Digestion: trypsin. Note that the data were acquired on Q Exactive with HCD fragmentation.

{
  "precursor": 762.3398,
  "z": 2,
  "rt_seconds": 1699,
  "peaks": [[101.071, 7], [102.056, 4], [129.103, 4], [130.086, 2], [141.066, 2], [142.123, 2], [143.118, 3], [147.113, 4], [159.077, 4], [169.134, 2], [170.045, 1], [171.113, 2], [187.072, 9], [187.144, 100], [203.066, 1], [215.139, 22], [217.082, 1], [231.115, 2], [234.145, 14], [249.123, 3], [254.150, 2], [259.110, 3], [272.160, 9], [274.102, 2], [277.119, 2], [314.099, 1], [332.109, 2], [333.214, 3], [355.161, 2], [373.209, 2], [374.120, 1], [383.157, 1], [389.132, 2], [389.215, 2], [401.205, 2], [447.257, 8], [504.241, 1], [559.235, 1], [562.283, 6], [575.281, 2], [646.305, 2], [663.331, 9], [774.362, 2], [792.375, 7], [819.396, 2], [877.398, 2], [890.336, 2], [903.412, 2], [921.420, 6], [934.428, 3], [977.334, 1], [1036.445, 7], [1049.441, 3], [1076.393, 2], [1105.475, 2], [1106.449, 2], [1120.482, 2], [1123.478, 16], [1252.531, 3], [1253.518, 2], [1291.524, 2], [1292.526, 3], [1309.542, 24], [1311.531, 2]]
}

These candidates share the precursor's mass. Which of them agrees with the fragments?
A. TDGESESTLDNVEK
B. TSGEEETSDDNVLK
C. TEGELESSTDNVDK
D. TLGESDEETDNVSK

Choose D, TLGESDEETDNVSK. Matched b and y ion counts: 3 for A, 1 for B, 2 for C and 15 for D.

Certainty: confident
Ion assignments:
102.056,imm(E)
129.103,y1-H2O
130.086,y1-NH3
143.118,int LG-CO
147.113,y1
159.077,int GE-CO
171.113,int LG
187.072,int GE
187.144,a2
203.066,int SD
215.139,b2
217.082,int ES
234.145,y2
254.150,b3-H2O
272.160,b3
274.102,int GES
314.099,int ESD-H2O
332.109,int ESD
333.214,y3
373.209,a4
374.120,int DEE
389.132,int GESD
401.205,b4
447.257,y4
562.283,y5
646.305,y6-NH3
663.331,y6
774.362,y7-H2O
792.375,y7
903.412,y8-H2O
921.420,y8
1036.445,y9
1105.475,y10-H2O
1106.449,y10-NH3
1123.478,y10
1252.531,y11
1291.524,y12-H2O
1292.526,y12-NH3
1309.542,y12